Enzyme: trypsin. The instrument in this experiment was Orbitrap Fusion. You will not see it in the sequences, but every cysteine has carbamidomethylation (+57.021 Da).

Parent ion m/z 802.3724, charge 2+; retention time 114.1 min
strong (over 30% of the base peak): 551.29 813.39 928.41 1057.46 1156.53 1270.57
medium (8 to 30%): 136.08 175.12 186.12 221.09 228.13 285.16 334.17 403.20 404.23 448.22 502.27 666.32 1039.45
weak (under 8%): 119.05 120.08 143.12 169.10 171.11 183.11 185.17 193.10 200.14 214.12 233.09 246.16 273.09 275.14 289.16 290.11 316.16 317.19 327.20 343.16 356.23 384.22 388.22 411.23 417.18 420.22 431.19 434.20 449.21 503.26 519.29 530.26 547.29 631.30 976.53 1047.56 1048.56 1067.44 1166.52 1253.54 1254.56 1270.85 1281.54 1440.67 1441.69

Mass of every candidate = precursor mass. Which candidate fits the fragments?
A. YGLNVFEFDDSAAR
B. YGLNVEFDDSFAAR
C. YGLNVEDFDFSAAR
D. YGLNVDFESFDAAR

Option C.

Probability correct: 0.99
Marked peaks: 175.12 = y1 +R; 246.16 = y2 +A; 317.19 = y3 +A; 404.23 = y4 +S; 551.29 = y5 +F; 666.32 = y6 +D; 813.39 = y7 +F; 928.41 = y8 +D; 1057.46 = y9 +E; 1156.53 = y10 +V; 1270.57 = y11 +N; 1440.67 = y13 +GL; 221.09 = b2 +YG; 334.17 = b3 +L; 448.22 = b4 +N; 547.29 = b5 +V; 1039.45 = y9-H2O; 1253.54 = y11-NH3; 316.16 = b3-H2O; 431.19 = b4-NH3; 530.26 = b5-NH3; 193.10 = a2; 420.22 = a4; 519.29 = a5; 143.12 = int(GL-CO); 171.11 = int(GL); 186.12 = int(NV-CO); 200.14 = int(LN-CO); 214.12 = int(NV); 228.13 = int(LN); 285.16 = int(GLN); 327.20 = int(LNV); 343.16 = int(NVE); 384.22 = int(GLNV); 120.08 = immonium F; 136.08 = immonium Y